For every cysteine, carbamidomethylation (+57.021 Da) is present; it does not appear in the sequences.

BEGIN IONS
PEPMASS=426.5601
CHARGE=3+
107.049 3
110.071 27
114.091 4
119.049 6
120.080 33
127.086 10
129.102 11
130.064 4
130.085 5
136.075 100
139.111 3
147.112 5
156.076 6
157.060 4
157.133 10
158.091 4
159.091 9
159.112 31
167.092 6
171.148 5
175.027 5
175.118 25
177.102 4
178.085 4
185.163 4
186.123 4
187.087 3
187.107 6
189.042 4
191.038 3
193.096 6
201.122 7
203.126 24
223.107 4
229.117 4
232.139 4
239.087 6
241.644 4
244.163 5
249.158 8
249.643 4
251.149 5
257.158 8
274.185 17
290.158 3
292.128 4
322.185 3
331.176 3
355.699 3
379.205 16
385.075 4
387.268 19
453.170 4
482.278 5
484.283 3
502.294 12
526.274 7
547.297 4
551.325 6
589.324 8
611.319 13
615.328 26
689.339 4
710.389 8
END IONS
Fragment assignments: 175.118 (y1), 232.139 (y2), 482.278 (y4), 241.644 (y4++), 611.319 (y5), 710.389 (y6), 355.699 (y6++), 158.091 (y1-NH3), 249.158 (a2), 292.128 (internal SGF), 110.071 (Imm-H), 120.080 (Imm-F), 136.075 (Imm-Y)
Candidate: IYSGFVEHLGR
Estimated confidence: 98%
PTMs: none | Molecular formula: C59H88N16O16 | Calculated monoisotopic mass: 1276.6564 Da | Share of listed intensity explained: 39% | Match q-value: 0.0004 | Source protein: non-reducing end alpha-L-arabinofuranosidase (DASC09_003570, A0AAV5QEI5) | Neutral mass: 1276.658 Da | Order not fixed by the main ion series: I1-F5, H8-L9

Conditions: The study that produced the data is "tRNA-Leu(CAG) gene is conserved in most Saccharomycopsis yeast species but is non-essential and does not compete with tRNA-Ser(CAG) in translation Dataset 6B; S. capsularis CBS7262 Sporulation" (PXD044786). Sample source (organism): Saccharomycopsis capsularis. Peptides were generated by digestion with trypsin. Note that the instrument was Q Exactive. Note that fragments of known charge are reported as if singly charged.